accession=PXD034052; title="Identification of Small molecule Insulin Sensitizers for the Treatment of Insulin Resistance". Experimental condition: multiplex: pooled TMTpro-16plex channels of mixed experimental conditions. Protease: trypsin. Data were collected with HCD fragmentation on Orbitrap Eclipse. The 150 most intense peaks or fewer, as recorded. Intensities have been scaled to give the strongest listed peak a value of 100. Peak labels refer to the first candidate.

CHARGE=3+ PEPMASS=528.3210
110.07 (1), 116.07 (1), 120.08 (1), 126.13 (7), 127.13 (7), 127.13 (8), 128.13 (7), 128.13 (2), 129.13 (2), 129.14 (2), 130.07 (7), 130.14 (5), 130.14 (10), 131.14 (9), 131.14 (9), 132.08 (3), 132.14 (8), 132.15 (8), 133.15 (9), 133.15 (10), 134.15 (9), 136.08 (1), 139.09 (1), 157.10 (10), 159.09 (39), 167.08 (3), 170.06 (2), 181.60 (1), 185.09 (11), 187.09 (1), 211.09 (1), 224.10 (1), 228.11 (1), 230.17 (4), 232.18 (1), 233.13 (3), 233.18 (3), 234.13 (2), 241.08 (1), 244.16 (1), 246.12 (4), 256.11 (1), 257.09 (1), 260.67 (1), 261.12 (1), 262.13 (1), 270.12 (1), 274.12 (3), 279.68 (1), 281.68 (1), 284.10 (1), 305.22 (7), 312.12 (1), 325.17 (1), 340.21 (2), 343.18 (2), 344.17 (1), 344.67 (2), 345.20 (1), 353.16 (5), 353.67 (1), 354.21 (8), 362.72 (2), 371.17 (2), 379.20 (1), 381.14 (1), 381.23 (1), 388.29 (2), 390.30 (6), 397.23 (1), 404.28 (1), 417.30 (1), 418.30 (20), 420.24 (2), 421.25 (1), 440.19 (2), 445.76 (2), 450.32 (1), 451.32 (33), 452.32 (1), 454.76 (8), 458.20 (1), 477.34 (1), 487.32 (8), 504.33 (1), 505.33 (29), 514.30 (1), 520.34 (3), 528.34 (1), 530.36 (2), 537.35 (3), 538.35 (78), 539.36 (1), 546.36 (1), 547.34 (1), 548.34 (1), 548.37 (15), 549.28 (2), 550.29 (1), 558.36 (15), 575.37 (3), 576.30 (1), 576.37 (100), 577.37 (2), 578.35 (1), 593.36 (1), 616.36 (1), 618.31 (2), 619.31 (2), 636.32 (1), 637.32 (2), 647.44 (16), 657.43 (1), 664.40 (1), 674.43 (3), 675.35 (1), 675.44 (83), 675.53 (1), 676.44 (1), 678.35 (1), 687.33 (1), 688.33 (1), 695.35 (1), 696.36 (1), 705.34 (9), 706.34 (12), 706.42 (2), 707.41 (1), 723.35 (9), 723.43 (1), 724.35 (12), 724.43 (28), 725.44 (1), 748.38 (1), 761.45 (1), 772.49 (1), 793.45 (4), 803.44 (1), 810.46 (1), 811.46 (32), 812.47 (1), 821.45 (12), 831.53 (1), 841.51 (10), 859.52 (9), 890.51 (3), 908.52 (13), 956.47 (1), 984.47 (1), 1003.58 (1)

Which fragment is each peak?
| m/z | ion |
|---|---|
| 451.32 | y1 +K[TMTpro] |
| 538.35 | y2 +S |
| 724.43 | y3 +W |
| 362.72 | y3^2 |
| 811.46 | y4 +S |
| 908.52 | y5 +P |
| 454.76 | y5^2 |
| 418.30 | b1 +[TMTpro]-I |
| 505.33 | b2 +S |
| 576.37 | b3 +A |
| 675.44 | b4 +V |
| 772.49 | b5 +P |
| 859.52 | b6 +S |
| 520.34 | y2-18 |
| 260.67 | y2-18^2 |
| 706.42 | y3-18 |
| 707.41 | y3-17 |
| 354.21 | y3-17^2 |
| 793.45 | y4-18 |
| 397.23 | y4-18^2 |
| 890.51 | y5-18 |
| 445.76 | y5-18^2 |
| 487.32 | b2-18 |
| 558.36 | b3-18 |
| 657.43 | b4-18 |
| 841.51 | b6-18 |
| 390.30 | a1 |
| 477.34 | a2 |
| 548.37 | a3 |
| 647.44 | a4 |
| 831.53 | a6 |
| 157.10 | int(PS-28) |
| 167.08 | int(PS-18) |
| 185.09 | int(PS) |
| 246.12 | int(SW-28) |
| 256.11 | int(SW-18) |
| 274.12 | int(SW) |
| 353.16 | int(PSW-18) |
| 371.17 | int(PSW) |
| 458.20 | int(PSWS) |
| 159.09 | W immonium |
| 305.22 | whole tag |
| 126.13 | reporter |
| 127.13 | reporter |
| 127.13 | reporter |
| 128.13 | reporter |
| 128.13 | reporter |
| 129.13 | reporter |
| 129.14 | reporter |
| 130.14 | reporter |
| 130.14 | reporter |
| 131.14 | reporter |
| 131.14 | reporter |
| 132.14 | reporter |
| 132.15 | reporter |
| 133.15 | reporter |
| 133.15 | reporter |
| 134.15 | reporter |
| 452.32 | y1+i |
| 539.36 | y2+i |
| 577.37 | b3+i |
| 676.44 | b4+i |
| 725.44 | y3+i |
| 812.47 | y4+i |

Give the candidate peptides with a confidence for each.
[TMTpro]-ISAVPSWSK[TMTpro] (confidence 0.99)

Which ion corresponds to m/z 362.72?
That's y3^2 at m/z 362.72, in other words the last 3 residues (WSK), charge 2+.